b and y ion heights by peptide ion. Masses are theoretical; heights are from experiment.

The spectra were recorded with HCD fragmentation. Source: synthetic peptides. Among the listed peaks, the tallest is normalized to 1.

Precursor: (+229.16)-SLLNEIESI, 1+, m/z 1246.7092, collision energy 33
(786.456,1.00) [b(5)]
(899.540,0.47) [b(6)]
(543.370,0.46) [b(3)]
(430.286,0.43) [b(2)]
(1028.583,0.41) [b(7)]
(657.413,0.37) [b(4)]
(317.202,0.23) [b(1)]
(1115.615,0.15) [b(8)]

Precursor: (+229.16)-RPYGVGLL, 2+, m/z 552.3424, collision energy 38
(430.253,1.00) [b(6) 2+]
(486.795,0.61) [b(7) 2+]
(859.499,0.42) [b(6)]
(132.102,0.28) [y(1)]
(386.271,0.21) [b(1)]
(245.186,0.18) [y(2)]
(352.208,0.17) [b(4) 2+]
(401.742,0.17) [b(5) 2+]
(703.409,0.10) [b(4)]
(802.477,0.09) [b(5)]
(972.583,0.08) [b(7)]
(718.413,0.06) [y(7)]
(302.207,0.03) [y(3)]
(646.387,0.02) [b(3)]

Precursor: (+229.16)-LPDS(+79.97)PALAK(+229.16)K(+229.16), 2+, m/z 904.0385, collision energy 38
(343.254,1.00) [b(1)]
(555.334,0.35) [b(3)]
(1085.745,0.29) [y(6)]
(543.376,0.18) [y(6) 2+]
(376.276,0.15) [y(1)]
(804.571,0.15) [y(3)]
(733.534,0.12) [y(2)]
(917.655,0.07) [y(4)]
(440.307,0.03) [b(2)]
(732.915,0.03) [y(9) 2+]
(626.875,0.02) [y(7) 2+]
(988.692,0.02) [y(5)]
(1252.743,0.01) [y(7)]

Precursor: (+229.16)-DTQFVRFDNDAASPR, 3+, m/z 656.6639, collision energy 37
(734.357,1.00) [b(10) 2+]
(501.278,0.92) [y(5)]
(619.822,0.73) [b(8) 2+]
(730.348,0.50) [y(7)]
(574.303,0.49) [b(3)]
(812.397,0.42) [y(14) 2+]
(721.372,0.39) [b(4)]
(769.875,0.30) [b(11) 2+]
(175.119,0.29) [y(1)]
(805.394,0.29) [b(12) 2+]
(345.197,0.28) [b(1)]
(848.910,0.25) [b(13) 2+]
(272.172,0.20) [y(2)]
(992.443,0.19) [y(9)]
(488.774,0.18) [b(6) 2+]
(845.375,0.14) [y(8)]
(616.305,0.13) [y(6)]
(820.440,0.13) [b(5)]
(430.241,0.10) [y(4)]
(676.843,0.09) [b(9) 2+]
(359.204,0.08) [y(3)]
(446.245,0.08) [b(2)]
(624.310,0.06) [y(11) 2+]
(697.844,0.05) [y(12) 2+]
(761.873,0.04) [y(13) 2+]
(562.309,0.03) [b(7) 2+]
(574.776,0.02) [y(10) 2+]

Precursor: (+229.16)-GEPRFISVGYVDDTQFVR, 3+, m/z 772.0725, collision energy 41
(650.362,1.00) [y(5)]
(408.732,0.97) [b(5) 2+]
(508.790,0.72) [b(7) 2+]
(175.119,0.70) [y(1)]
(335.198,0.69) [b(4) 2+]
(765.389,0.56) [y(6)]
(816.457,0.56) [b(5)]
(465.274,0.54) [b(6) 2+]
(880.416,0.46) [y(7)]
(586.835,0.34) [b(9) 2+]
(979.484,0.27) [y(8)]
(1199.569,0.26) [y(10)]
(549.314,0.21) [y(4)]
(1016.573,0.14) [b(7)]
(421.256,0.12) [y(3)]
(274.187,0.11) [y(2)]
(669.388,0.10) [b(4)]
(1142.548,0.10) [y(9)]
(1172.662,0.10) [b(9)]
(1385.670,0.10) [y(12)]
(558.324,0.09) [b(8) 2+]
(929.541,0.09) [b(6)]
(668.367,0.07) [b(10) 2+]
(775.414,0.05) [b(12) 2+]
(1298.638,0.05) [y(11)]
(832.928,0.03) [b(13) 2+]